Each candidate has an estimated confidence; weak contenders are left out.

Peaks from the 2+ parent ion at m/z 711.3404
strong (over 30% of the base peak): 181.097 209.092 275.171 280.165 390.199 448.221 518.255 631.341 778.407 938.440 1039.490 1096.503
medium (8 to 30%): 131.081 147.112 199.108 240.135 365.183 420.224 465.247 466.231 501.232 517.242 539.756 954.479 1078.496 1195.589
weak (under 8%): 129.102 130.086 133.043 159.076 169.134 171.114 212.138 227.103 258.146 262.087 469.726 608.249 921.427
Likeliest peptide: EPVGTC(+57.02)FLQDGAK 0.99
Elemental formula: C61H96N16O21S; Error: +0.4 ppm; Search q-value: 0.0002; Neutral mass: 1420.666 Da
Matched peaks: 129.102 (y1-H2O), 130.086 (y1-NH3), 131.081 (internal GT-CO), 133.043 (imm(C(cam))), 147.112 (y1), 159.076 (internal GT), 199.108 (a2), 209.092 (b2-H2O), 227.103 (b2), 258.146 (y3-NH3), 262.087 (internal TC(+57.02)), 275.171 (y3), 365.183 (b4-H2O), 390.199 (y4), 466.231 (b5-H2O), 469.726 (y8^2), 501.232 (y5-NH3), 518.255 (y5), 539.756 (y10-H2O^2), 631.341 (y6), 778.407 (y7), 921.427 (y8-NH3), 938.440 (y8), 1039.490 (y9), 1078.496 (y10-H2O), 1096.503 (y10), 1195.589 (y11)

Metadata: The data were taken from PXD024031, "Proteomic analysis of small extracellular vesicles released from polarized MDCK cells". The analysed material came from Canis lupus familiaris. Sample details: strain: MDCK; material: small extracellular vesicles (100,000 g pellet) from conditioned medium; medium: culture medium without fetal bovine serum. Proteins were digested with trypsin. MS/MS acquired on Q Exactive.